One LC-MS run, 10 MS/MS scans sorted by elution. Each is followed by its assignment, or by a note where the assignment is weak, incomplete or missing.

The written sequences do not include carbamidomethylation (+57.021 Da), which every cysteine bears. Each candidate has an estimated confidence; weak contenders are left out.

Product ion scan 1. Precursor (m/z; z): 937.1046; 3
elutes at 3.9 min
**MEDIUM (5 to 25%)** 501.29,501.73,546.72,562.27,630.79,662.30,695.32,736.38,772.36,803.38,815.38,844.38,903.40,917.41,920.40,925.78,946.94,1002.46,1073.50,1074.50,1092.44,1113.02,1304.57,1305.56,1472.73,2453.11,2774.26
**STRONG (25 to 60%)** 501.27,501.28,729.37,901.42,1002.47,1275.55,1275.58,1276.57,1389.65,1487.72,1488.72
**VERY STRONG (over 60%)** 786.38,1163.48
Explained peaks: -
Ranking: none found
Part of the spectrum fits: NMVTGAAQM(+15.99)DGAILVCAATDGPM(+15.99)PQTR, charge 3, m/z 936.77; its peaks: 501.28 -> y4; 917.41 -> y8; 920.40 -> b9; 1092.44 -> b11; 1163.48 -> b12; 1276.57 -> b13; 1389.65 -> b14; 1488.72 -> b15

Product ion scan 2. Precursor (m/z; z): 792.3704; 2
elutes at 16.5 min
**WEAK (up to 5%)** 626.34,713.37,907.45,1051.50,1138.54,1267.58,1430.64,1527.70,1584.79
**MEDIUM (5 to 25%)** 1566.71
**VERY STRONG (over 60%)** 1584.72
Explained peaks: -
Ranking: no peptide assigned
Part of the spectrum fits: GPYESGSGHSSGLGHR, charge 2, m/z 792.86; its peaks: 626.34 -> y6; 713.37 -> y7; 907.45 -> y9; 1051.50 -> y11; 1138.54 -> y12; 1267.58 -> y13; 1430.64 -> y14; 1527.70 -> y15

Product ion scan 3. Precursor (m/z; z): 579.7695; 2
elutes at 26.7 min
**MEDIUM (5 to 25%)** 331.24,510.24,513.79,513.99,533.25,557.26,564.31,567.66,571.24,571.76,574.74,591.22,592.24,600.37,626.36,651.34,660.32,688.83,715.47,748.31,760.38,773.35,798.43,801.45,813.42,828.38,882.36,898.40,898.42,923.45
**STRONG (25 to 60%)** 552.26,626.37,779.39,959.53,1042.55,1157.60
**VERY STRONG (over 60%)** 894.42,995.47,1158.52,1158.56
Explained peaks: -
Ranking: not identified

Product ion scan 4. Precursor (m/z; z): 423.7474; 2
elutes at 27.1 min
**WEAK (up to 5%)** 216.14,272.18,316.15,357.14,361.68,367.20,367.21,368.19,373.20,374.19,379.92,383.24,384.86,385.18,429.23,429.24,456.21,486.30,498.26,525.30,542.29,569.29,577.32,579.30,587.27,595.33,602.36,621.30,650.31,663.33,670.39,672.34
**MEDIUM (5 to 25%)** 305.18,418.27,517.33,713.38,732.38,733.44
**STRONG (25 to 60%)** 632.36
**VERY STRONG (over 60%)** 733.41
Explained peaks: 305.18 -> y3; 418.27 -> y4; 517.33 -> y5; 632.36 -> y6; 733.41 -> y7; 367.21 -> y7²⁺; 429.23 -> b4; 316.15 -> internal TDV
Ranking:
#1 ITDVLSAK: 85%

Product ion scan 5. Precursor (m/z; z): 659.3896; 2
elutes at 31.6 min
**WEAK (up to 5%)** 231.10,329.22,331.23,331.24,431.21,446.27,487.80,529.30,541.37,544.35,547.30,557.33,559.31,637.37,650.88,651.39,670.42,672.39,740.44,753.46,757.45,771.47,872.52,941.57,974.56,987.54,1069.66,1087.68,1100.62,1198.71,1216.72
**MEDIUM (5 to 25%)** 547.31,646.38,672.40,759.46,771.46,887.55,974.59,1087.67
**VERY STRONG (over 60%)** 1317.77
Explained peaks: -
Ranking: no reliable match

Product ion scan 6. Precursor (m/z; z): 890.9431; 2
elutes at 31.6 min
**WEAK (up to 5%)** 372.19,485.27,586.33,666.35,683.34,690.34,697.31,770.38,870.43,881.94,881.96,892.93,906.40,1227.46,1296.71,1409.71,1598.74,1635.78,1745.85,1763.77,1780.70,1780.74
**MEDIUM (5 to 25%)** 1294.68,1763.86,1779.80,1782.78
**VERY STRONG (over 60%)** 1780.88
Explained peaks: -
Ranking: unknown

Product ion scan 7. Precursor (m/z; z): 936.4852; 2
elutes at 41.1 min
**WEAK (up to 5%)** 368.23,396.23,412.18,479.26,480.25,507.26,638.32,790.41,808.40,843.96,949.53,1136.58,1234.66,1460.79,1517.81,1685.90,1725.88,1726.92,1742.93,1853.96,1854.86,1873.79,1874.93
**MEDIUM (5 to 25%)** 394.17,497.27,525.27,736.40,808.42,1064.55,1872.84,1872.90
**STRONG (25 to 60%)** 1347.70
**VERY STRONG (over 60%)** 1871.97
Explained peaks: -
Ranking: not identified

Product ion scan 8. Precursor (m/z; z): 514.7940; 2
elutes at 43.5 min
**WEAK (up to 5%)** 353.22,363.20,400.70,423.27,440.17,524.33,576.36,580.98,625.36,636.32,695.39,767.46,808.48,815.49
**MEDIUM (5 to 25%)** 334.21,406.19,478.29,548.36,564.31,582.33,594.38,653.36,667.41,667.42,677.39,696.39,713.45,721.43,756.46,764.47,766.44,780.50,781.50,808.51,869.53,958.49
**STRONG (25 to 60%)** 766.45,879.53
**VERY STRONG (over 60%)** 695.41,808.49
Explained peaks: -
Ranking: not identified

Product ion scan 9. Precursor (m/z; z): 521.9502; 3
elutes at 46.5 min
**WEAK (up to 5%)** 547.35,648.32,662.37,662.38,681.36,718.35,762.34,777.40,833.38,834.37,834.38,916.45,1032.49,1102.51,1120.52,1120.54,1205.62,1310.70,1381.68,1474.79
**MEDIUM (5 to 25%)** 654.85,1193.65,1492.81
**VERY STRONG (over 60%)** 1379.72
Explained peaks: -
Ranking: none found

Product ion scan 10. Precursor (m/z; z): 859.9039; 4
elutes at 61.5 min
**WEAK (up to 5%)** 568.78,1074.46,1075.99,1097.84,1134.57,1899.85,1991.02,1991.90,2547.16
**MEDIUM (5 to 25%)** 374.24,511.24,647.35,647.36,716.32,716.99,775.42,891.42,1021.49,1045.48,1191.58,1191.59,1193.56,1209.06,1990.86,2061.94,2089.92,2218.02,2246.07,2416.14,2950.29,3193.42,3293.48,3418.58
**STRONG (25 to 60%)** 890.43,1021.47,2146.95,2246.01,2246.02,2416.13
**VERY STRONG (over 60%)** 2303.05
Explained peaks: -
Ranking: not identified

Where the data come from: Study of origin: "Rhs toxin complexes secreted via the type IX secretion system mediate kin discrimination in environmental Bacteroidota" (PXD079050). Source organism: Chryseobacterium nematophagum. The sample: material: culture supernatant (secreted proteins); time: overnight culture; extract: TCA precipitation. The protease used was trypsin. Measurements were performed with timsTOF HT as the instrument.